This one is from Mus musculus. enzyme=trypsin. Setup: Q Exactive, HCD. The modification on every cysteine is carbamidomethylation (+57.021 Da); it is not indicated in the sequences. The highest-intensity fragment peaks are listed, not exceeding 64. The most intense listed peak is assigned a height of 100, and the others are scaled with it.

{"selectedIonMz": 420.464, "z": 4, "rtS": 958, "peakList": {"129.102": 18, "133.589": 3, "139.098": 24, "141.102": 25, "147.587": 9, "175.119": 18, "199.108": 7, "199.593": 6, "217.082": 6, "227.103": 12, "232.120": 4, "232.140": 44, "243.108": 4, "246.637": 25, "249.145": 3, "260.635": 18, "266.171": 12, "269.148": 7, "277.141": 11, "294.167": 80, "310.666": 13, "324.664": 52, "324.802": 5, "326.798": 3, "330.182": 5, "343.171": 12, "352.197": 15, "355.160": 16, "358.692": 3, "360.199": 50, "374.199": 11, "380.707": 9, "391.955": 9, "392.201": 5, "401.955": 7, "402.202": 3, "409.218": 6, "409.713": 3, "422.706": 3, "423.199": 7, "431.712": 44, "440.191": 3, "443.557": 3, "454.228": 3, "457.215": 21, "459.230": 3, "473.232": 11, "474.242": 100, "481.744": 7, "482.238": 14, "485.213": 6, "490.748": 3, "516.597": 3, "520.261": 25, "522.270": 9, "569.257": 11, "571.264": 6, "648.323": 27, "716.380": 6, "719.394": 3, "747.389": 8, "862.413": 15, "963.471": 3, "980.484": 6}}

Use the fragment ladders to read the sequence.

Precursor m/z 420.464, charge 4+, neutral mass 1677.827 Da.

y ladder as read from the C-terminus, with water plus a proton (19.018) as the base:
y1 175.119: +156.101 = R
y2 232.140: +57.021 = G
y3 360.199: +128.059 = Q
y4 474.242: +114.043 = N
y(n) 716.380: +242.138 = a gap that fits E + L/I, or K + N (order open)
MH+ minus the last y ion: 962.45 = unidentified residues

b ions in order from the N-terminus, measured from a proton (1.007):
b2 294.167: +293.160 = a gap that fits H + R (order open)
b4 520.261: +226.094 = a gap that fits E + P (order open)
b5 648.323: +128.062 = Q
b6 747.389: +99.066 = V
b7 862.413: +115.024 = D
b8 963.471: +101.058 = T

These steps get as far as (293.160 Da)(226.094 Da)QVDT(242.138 Da)NQGR, leaving the gaps open.

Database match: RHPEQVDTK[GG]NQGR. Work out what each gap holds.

RH weighs 293.160, for the gap of 293.160.
PE weighs 226.095, for the gap of 226.094.
K[GG] weighs 242.138, for the gap of 242.138.
Whole peptide: calculated 1677.830 Da, measured 1677.827.

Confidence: confident
Assignments: b2 2+ = 147.587; y1 = 175.119; PE-CO internal = 199.108; DT internal = 217.082; PE internal = 227.103; y2 = 232.140; NQ internal = 243.108; b4 2+ = 260.635; a2 = 266.171; b2-NH3 = 277.141; b2 = 294.167; b5 2+ = 324.664; y3-NH3 = 343.171; PEQ internal = 355.160; y5 2+ = 358.692; y3 = 360.199; b6 2+ = 374.199; y6 2+ = 409.218; b7-H2O 2+ = 422.706; b7-NH3 2+ = 423.199; b7 2+ = 431.712; PEQV internal = 454.228; y4-NH3 = 457.215; b8-H2O 2+ = 473.232; y4 = 474.242; b8 2+ = 482.238; b4 = 520.261; PEQVD internal = 569.257; b5 = 648.323; y5 = 716.380; a6 = 719.394; b6 = 747.389; b7 = 862.413; b8 = 963.471